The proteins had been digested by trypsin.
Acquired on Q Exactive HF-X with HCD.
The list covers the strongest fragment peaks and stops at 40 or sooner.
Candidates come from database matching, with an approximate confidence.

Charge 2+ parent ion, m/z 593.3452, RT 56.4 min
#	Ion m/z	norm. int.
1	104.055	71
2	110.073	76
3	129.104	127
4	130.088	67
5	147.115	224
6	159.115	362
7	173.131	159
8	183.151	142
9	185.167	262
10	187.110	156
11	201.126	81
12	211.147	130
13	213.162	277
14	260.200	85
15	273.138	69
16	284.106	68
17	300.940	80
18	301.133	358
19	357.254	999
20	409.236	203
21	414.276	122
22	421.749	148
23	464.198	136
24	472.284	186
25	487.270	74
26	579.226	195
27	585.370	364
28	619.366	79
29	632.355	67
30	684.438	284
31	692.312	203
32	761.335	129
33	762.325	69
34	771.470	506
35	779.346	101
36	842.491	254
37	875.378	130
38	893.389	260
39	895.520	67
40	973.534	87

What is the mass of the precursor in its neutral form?
1184.676 Da; that is (m/z − 1.00728) times 2.

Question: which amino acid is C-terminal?
Lysine (K)

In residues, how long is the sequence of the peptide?
Peptide length = 11 residues.

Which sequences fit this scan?
VIMPLSMPGIK
Match confidence: 90%

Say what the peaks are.
y_1 147.115
y_2 260.200
y_4 414.276
y_6 632.355
y_8 842.491
y_8(2+) 421.749
y_9 973.534
y_9(2+) 487.270
b_2 213.162
y_1-H2O 129.104
y_1-NH3 130.088
a_2 185.167
M immonium 104.055
Likely co-fragmented peptide: YHYDLSNLSVIDPLK (3+, m/z 592.99): b_2 301.133, y_3 357.254, b_3 464.198, y_4 472.284, b_4 579.226, y_5 585.370, y_6 684.438, b_5 692.312, y_7 771.470, b_6 779.346, b_7 893.389